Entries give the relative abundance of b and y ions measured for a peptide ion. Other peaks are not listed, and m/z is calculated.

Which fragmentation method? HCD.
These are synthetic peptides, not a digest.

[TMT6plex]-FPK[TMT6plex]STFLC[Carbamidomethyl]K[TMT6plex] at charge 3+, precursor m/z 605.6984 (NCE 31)
```
mz[268.657]=10 = y2 2+
mz[376.276]=80 = y1
mz[377.239]=390 = b1
mz[416.278]=50 = b3 2+
mz[459.794]=60 = b4 2+
mz[510.318]=140 = b5 2+
mz[536.306]=160 = y2
mz[583.852]=180 = b6 2+
mz[640.394]=170 = b7 2+
mz[649.390]=130 = y3
mz[671.402]=30 = y7 2+
mz[719.928]=999 = y8 2+
mz[796.459]=100 = y4
mz[897.507]=50 = y5
mz[984.539]=50 = y6
mz[1166.697]=10 = b6
```

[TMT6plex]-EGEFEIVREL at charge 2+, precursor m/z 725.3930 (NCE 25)
```
mz[261.145]=70 = y2
mz[359.213]=290 = b1
mz[417.246]=120 = y3
mz[516.314]=90 = y4
mz[545.277]=270 = b3
mz[595.324]=999 = b8 2+
mz[629.398]=400 = y5
mz[659.846]=669 = b9 2+
mz[692.345]=120 = b4
mz[821.388]=559 = b5
mz[905.509]=260 = y7
mz[934.472]=330 = b6
mz[1033.540]=220 = b7
mz[1034.552]=100 = y8
mz[1091.573]=240 = y9
```

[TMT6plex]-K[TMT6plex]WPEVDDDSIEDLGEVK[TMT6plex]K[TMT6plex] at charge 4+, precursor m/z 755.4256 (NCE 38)
```
mz[294.218]=390 = b1 2+
mz[367.270]=110 = y2 2+
mz[376.276]=529 = y1
mz[387.257]=500 = b2 2+
mz[416.805]=310 = y3 2+
mz[435.784]=20 = b3 2+
mz[481.326]=80 = y4 2+
mz[500.305]=839 = b4 2+
mz[509.837]=340 = y5 2+
mz[549.839]=200 = b5 2+
mz[566.379]=999 = y6 2+
mz[587.428]=340 = b1
mz[607.353]=569 = b6 2+
mz[623.892]=250 = y7 2+
mz[664.866]=370 = b7 2+
mz[688.414]=340 = y8 2+
mz[722.380]=799 = b8 2+
mz[733.534]=170 = y2
mz[744.956]=120 = y9 2+
mz[765.896]=549 = b9 2+
mz[773.507]=210 = b2
mz[788.472]=340 = y10 2+
mz[822.438]=130 = b10 2+
mz[832.602]=100 = y3
mz[845.985]=180 = y11 2+
mz[881.809]=30 = b17 3+
mz[886.959]=120 = b11 2+
mz[903.498]=150 = y12 2+
mz[944.472]=370 = b12 2+
mz[961.012]=130 = y13 2+
mz[999.603]=40 = b4
mz[1001.014]=50 = b13 2+
mz[1010.546]=80 = y14 2+
mz[1018.666]=160 = y5
mz[1029.525]=40 = b14 2+
mz[1075.068]=40 = y15 2+
mz[1094.047]=30 = b15 2+
mz[1098.671]=20 = b5
mz[1123.594]=130 = y16 2+
mz[1131.750]=60 = y6
mz[1213.698]=20 = b6
mz[1216.634]=40 = y17 2+
mz[1246.777]=50 = y7
mz[1328.725]=20 = b7
mz[1375.820]=40 = y8
mz[1443.752]=40 = b8
```